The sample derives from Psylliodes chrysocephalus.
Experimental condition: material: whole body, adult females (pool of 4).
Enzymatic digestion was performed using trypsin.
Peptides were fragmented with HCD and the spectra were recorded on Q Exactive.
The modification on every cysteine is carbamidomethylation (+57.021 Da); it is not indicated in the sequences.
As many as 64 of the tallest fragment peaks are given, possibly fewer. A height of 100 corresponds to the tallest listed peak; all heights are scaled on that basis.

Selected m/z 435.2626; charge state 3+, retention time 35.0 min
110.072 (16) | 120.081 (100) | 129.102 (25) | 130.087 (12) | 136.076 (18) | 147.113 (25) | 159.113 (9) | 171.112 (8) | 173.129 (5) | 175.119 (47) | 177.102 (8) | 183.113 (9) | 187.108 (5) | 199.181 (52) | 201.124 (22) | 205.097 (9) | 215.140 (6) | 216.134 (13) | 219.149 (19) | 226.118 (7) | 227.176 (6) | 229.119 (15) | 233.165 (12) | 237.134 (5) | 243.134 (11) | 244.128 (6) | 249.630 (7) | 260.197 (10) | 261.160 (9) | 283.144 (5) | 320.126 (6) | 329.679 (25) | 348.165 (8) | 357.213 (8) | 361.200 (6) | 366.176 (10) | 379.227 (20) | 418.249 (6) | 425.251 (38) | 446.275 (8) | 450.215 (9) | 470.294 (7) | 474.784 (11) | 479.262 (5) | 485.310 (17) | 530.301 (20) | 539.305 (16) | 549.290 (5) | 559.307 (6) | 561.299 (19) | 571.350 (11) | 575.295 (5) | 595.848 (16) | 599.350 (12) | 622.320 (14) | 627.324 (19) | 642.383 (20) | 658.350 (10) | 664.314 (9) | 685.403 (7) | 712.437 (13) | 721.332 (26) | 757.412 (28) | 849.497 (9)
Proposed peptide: LIEVHLNPQLK
How sure: secure
Elemental formula: C60H102N16O16 | Monoisotopic mass: 1302.7660 Da | Precursor error: -0.0 ppm | Bonds covered: 9 of 10 | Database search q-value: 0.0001 | Protein: Uncharacterized protein (PSYICH_LOCUS366, A0A9P0G6K5) | Measured neutral mass: 1302.766 Da | Stretches of unproven order: P8-Q9
Peak annotations: 110.07 is imm H, 129.10 is y1-H2O+, 130.09 is y1-NH3+, 147.11 is y1+, 199.18 is a2+, 227.18 is b2+, 260.20 is y2+, 348.17 is int(EVH-H2O), 366.18 is int(EVH), 425.25 is y7++, 474.78 is y8++, 479.26 is int(IEVH), 485.31 is y4+, 530.30 is y9-H2O++, 539.31 is y9++, 595.85 is y10++, 599.35 is y5+, 712.44 is y6+, 849.50 is y7+